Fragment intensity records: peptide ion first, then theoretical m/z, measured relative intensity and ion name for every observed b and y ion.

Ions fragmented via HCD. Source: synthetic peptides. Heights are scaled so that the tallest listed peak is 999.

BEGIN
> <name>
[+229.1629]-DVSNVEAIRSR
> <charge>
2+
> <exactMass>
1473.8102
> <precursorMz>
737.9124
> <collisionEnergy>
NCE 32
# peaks
175.119 (rel. int. 400) = y1+
262.151 (rel. int. 140) = y2+
345.197 (rel. int. 509) = b1+
444.266 (rel. int. 160) = b2+
531.298 (rel. int. 90) = b3+
565.817 (rel. int. 999) = y10++
602.373 (rel. int. 230) = y5+
607.341 (rel. int. 300) = b9++
645.341 (rel. int. 230) = b4+
650.857 (rel. int. 180) = b10++
731.416 (rel. int. 100) = y6+
744.409 (rel. int. 200) = b5+
830.484 (rel. int. 70) = y7+
873.452 (rel. int. 390) = b6+
944.489 (rel. int. 280) = b7+
1031.559 (rel. int. 190) = y9+
1057.573 (rel. int. 120) = b8+
1130.628 (rel. int. 240) = y10+
1213.674 (rel. int. 70) = b9+
END

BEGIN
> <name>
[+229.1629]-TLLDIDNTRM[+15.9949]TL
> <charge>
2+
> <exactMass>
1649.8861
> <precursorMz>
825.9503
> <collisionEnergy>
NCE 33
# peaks
331.218 (rel. int. 375) = b1+
444.302 (rel. int. 375) = b2+
557.386 (rel. int. 250) = b3+
636.361 (rel. int. 375) = b9++
672.413 (rel. int. 999) = b4+
709.879 (rel. int. 62) = b10++
751.377 (rel. int. 437) = y6+
760.403 (rel. int. 125) = b11++
900.524 (rel. int. 749) = b6+
979.488 (rel. int. 250) = y8+
1014.567 (rel. int. 125) = b7+
1094.515 (rel. int. 125) = y9+
1115.615 (rel. int. 62) = b8+
1207.599 (rel. int. 62) = y10+
END

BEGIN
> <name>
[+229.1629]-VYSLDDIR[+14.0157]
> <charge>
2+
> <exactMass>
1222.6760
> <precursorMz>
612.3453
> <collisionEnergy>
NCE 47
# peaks
189.135 (rel. int. 579) = y1+
302.219 (rel. int. 999) = y2+
329.239 (rel. int. 230) = b1+
417.246 (rel. int. 60) = y3+
492.302 (rel. int. 80) = b2+
579.334 (rel. int. 80) = b3+
692.418 (rel. int. 10) = b4+
807.445 (rel. int. 30) = b5+
922.472 (rel. int. 40) = b6+
END

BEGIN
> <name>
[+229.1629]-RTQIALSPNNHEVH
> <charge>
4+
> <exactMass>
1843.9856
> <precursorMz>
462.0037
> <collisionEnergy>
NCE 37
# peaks
156.077 (rel. int. 999) = y1+
193.639 (rel. int. 10) = b1++
255.145 (rel. int. 130) = y2+
261.127 (rel. int. 100) = y4++
308.192 (rel. int. 20) = b3++
318.148 (rel. int. 20) = y5++
364.734 (rel. int. 40) = b4++
384.188 (rel. int. 60) = y3+
400.253 (rel. int. 140) = b5++
423.696 (rel. int. 20) = y7++
456.795 (rel. int. 180) = b6++
487.319 (rel. int. 30) = b2+
487.942 (rel. int. 20) = b11+++
500.311 (rel. int. 280) = b7++
521.247 (rel. int. 30) = y4+
530.956 (rel. int. 30) = b12+++
548.837 (rel. int. 10) = b8++
563.979 (rel. int. 10) = b13+++
605.859 (rel. int. 110) = b9++
662.880 (rel. int. 80) = b10++
799.499 (rel. int. 20) = b5+
912.583 (rel. int. 20) = b6+
999.615 (rel. int. 20) = b7+
END

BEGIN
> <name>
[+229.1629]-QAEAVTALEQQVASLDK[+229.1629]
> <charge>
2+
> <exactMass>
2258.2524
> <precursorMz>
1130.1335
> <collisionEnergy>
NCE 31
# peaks
358.229 (rel. int. 384) = b1+
376.276 (rel. int. 999) = y1+
429.266 (rel. int. 154) = b2+
491.303 (rel. int. 307) = y2+
558.308 (rel. int. 384) = b3+
604.387 (rel. int. 154) = y3+
629.346 (rel. int. 538) = b4+
691.419 (rel. int. 384) = y4+
728.414 (rel. int. 845) = b5+
762.456 (rel. int. 538) = y5+
829.462 (rel. int. 384) = b6+
861.524 (rel. int. 230) = y6+
900.499 (rel. int. 384) = b7+
989.583 (rel. int. 154) = y7+
1013.583 (rel. int. 461) = b8+
1117.641 (rel. int. 307) = y8+
1142.625 (rel. int. 384) = b9+
1246.684 (rel. int. 307) = y9+
1270.684 (rel. int. 230) = b10+
1359.768 (rel. int. 307) = y10+
1398.743 (rel. int. 230) = b11+
1430.805 (rel. int. 384) = y11+
1497.811 (rel. int. 230) = b12+
1531.853 (rel. int. 615) = y12+
1568.848 (rel. int. 230) = b13+
1630.921 (rel. int. 154) = y13+
1701.958 (rel. int. 230) = y14+
1883.991 (rel. int. 461) = b16+
1902.038 (rel. int. 154) = y16+
END